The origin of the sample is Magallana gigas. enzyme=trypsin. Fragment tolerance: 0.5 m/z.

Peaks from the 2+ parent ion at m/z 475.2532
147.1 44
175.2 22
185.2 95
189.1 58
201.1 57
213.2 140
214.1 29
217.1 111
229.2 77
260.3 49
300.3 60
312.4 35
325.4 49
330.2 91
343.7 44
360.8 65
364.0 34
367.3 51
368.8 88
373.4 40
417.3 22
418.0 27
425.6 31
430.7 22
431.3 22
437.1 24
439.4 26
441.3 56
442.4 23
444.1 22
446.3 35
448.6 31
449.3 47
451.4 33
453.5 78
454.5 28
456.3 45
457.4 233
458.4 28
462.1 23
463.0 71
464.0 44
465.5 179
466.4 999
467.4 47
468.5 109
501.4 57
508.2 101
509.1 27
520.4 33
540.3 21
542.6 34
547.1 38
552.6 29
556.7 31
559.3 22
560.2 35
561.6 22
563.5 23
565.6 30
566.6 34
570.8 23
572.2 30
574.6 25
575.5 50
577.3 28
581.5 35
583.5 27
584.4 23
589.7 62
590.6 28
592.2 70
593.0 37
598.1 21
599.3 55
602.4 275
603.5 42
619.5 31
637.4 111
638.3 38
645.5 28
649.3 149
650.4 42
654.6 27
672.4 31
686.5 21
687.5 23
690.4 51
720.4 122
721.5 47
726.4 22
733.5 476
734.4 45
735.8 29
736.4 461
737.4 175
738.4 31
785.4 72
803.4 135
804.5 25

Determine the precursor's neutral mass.
The calculation (m/z − 1.00728) × 2 returns 948.492 Da.

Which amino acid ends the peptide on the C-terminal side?
The residue is lysine (K).

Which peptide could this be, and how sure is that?
DTMTQILK
Match confidence: 99%

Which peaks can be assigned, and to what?
y1 at 147.1, a2 at 189.1, b2 at 217.1, y2 at 260.3, b3-H2O at 330.2, y3 at 373.4, prec-H2O++ at 466.4, y4 at 501.4, b5-H2O at 559.3, b5 at 577.3, y5 at 602.4, y5 iso1 at 603.5, b6-H2O at 672.4, b6 at 690.4, y6 at 733.5, y6 iso1 at 734.4, b7-H2O at 785.4, b7 at 803.4, b7 iso1 at 804.5